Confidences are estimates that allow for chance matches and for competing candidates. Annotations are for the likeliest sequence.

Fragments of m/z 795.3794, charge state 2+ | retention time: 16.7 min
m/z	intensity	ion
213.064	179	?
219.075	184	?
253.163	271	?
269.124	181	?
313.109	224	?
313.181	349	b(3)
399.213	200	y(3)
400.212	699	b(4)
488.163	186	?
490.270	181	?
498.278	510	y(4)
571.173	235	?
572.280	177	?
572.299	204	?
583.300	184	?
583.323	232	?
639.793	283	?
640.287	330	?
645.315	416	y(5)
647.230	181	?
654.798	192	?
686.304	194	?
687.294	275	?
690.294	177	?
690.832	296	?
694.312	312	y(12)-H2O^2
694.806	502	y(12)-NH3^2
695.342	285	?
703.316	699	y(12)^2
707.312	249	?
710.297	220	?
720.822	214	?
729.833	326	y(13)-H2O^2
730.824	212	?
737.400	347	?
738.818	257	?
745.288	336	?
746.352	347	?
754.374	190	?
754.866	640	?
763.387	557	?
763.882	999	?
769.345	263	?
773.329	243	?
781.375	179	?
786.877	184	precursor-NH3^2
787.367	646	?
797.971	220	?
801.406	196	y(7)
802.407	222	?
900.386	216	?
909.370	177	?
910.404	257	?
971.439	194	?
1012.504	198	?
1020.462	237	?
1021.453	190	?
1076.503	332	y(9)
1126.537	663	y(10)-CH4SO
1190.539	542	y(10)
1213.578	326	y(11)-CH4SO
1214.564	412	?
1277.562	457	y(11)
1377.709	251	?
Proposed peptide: LAQSNGW(+31.99)GVM(+15.99)VSHR
Confidence: fairly confident, 85%
Modified residues: dioxidation on W7 and oxidation on M10 | Mass error: +1.6 ppm | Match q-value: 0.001 | Neutral mass: 1588.744 Da

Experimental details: The origin of the sample is Mus musculus. The study asks how macrophage metabolism and proteome are reprogrammed in two mouse models of beta-globin disorders: Berkeley sickle cell mice (Berk-ss) and beta-thalassemia mice (Hbbth3/+). Both are compared with background C57BL6/J mice. Spleen macrophages, liver macrophages and peripheral blood mononuclear cells were profiled by metabolomics and proteomics. Conditions of this sample: material: spleen macrophages; health: beta-thalassemia; genotype: Hbbth3/+ (heterozygous beta1/beta2 globin deletion). Digestion: trypsin. Acquisition instrument: timsTOF Pro 2.